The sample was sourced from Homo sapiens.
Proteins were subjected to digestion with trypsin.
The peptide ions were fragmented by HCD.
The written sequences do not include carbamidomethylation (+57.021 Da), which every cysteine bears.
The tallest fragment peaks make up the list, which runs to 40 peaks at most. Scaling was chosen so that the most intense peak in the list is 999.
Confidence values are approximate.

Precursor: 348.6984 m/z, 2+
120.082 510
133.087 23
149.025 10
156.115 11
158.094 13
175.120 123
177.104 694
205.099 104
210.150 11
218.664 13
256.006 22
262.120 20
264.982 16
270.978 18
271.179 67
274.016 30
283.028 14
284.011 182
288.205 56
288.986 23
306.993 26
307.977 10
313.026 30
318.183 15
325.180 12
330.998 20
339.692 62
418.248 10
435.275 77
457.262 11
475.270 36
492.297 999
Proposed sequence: GFGFIR
Assignment confidence: 90%
PTMs: none
Chemical formula: C34H49N9O7
Calculated monoisotopic mass: 695.3755 Da
Peaks accounted for: 120.082 F immonium; 158.094 y1-NH3; 175.120 y1; 177.104 a2; 205.099 b2; 262.120 b3; 271.179 y2-NH3; 288.205 y2; 318.183 GFI internal; 339.692 parent-H2O++; 418.248 y3-NH3; 435.275 y3; 475.270 y4-NH3; 492.297 y4